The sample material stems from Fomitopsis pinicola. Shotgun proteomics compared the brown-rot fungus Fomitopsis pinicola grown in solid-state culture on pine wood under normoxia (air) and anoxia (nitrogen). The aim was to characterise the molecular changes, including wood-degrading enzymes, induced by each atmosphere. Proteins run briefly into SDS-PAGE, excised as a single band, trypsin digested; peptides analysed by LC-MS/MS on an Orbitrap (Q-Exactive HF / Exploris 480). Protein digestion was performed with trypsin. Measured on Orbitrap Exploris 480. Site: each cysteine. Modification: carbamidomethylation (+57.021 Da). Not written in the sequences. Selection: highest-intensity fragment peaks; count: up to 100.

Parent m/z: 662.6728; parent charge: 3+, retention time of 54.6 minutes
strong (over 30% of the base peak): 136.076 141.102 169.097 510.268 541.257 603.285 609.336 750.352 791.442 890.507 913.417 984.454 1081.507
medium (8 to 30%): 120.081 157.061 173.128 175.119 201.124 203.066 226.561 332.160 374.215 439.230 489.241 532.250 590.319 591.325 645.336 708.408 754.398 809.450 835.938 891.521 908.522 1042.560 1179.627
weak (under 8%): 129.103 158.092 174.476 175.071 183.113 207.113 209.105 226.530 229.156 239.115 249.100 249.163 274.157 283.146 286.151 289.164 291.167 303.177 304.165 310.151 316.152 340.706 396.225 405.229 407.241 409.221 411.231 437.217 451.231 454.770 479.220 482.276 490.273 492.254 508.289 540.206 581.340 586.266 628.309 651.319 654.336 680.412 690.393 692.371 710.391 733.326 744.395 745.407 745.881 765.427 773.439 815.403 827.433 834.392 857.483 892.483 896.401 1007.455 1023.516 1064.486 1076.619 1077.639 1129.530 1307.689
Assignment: SDIYSLQHGQLVINENR (prob. 0.99)
Mods: none | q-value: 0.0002 | Measured neutral mass: 1984.997 Da | Stretches of unproven order: S1-D2, S5-L6, G9-Q10, N14-E15
Annotation: 136.076 -> imm(Y), 158.092 -> y1-17, 175.071 -> a2, 175.119 -> y1, 203.066 -> b2, 289.164 -> y2, 316.152 -> b3, 479.220 -> b4, 532.250 -> y4, 590.319 -> y10^2+, 628.309 -> y5-17, 645.336 -> y5, 654.336 -> y11^2+, 744.395 -> y6, 745.407 -> y13-18^2+, 745.881 -> y13-17^2+, 754.398 -> y13^2+, 827.433 -> y14-17^2+, 835.938 -> y14^2+, 857.483 -> y7, 892.483 -> y15^2+, 984.454 -> b9-17, 1042.560 -> y9, 1129.530 -> b10, 1179.627 -> y10, 1307.689 -> y11